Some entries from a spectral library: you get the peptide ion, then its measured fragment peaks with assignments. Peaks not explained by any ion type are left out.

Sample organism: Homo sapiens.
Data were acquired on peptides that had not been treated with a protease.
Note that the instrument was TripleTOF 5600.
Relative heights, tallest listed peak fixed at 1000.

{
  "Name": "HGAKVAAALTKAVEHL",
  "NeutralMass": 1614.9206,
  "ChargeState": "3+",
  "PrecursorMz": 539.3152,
  "peak_mz": [1615.931,1484.829,1330.737,981.572,920.517,797.451,706.400,696.406,564.332,497.272,269.158,195.088,110.072],
  "abundance": [1000,36,34,37,50,33,83,28,32,33,54,55,147],
  "ann": ["prec","b15","b14-NH3","y9","b10","y7","b8","y6","b6","y4","y2","b2","imm. H"]
}
P(correct): 99%